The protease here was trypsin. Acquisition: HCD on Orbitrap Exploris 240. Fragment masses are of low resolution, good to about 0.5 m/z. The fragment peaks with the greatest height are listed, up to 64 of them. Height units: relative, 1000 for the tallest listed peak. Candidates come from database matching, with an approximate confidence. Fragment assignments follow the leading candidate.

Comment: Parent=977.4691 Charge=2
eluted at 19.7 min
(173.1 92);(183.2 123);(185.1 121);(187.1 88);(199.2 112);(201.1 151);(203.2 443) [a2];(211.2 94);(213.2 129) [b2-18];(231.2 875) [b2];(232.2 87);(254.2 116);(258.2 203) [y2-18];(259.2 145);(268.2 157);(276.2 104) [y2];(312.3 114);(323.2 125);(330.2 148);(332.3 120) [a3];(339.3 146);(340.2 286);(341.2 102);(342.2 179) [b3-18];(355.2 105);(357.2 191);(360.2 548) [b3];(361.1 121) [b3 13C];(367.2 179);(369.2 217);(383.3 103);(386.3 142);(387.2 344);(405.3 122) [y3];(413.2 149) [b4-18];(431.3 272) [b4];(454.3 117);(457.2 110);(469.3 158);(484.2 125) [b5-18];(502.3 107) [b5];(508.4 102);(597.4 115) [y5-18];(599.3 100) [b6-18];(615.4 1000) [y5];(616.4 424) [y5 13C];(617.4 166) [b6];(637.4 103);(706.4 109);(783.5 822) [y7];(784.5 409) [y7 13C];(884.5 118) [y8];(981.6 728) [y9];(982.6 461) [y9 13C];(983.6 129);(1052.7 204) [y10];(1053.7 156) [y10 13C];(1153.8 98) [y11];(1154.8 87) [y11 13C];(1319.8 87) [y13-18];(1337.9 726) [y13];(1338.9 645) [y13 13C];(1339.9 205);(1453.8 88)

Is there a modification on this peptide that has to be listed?
Negative.

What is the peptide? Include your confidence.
{"TEEAADPSTAPTPAPLEEK": 0.99}